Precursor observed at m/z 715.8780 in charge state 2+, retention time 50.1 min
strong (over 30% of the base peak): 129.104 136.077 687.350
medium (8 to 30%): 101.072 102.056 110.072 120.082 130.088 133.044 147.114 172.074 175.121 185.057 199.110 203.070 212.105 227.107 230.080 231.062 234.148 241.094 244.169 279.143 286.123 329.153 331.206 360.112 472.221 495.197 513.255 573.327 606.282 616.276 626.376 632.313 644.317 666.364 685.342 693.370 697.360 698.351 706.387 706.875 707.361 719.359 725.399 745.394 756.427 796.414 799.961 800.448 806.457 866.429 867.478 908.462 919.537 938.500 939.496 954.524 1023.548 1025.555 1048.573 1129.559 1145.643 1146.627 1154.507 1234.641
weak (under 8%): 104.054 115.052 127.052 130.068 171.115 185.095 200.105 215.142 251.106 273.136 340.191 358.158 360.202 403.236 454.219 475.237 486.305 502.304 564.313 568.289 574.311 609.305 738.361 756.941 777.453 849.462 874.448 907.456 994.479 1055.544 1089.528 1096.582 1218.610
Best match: GGGNPELLTQMVSK (confidence 99%)
Modified residues: none; Calculated monoisotopic mass: 1429.7235 Da; Error: +12.5 ppm; Backbone bonds with an ion: 9 of 13; Source protein: Trifunctional enzyme subunit alpha, mitochondrial (HADHA, P40939); Position in protein: 612-625; Species: Homo sapiens; Peptide ends: one end was not made by the enzyme; Order not shown by the fragments: T9-V12
Explained peaks: 101.072 -> imm. Q | 102.056 -> imm. E | 104.054 -> imm. M | 115.052 -> b2 | 129.104 -> y1-H2O | 130.088 -> y1-NH3 | 147.114 -> y1 | 172.074 -> b3 | 234.148 -> y2 | 286.123 -> b4 | 340.191 -> internal-PEL | 495.197 -> b6-NH3 | 564.313 -> y10-H2O^2 | 573.327 -> y10^2 | 574.311 -> y5-H2O | 693.370 -> y6 | 706.875 -> prec-H2O^2 | 707.361 -> prec-NH3^2 | 806.457 -> y7 | 919.537 -> y8 | 1048.573 -> y9 | 1145.643 -> y10

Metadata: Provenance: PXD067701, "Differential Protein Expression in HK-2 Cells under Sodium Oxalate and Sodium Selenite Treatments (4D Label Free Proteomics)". Source organism: Homo sapiens. Conditions of this sample: strain: HK-2; material: cells. Digestion protease: trypsin. Fragment spectra were generated by HCD and measured on Q Exactive.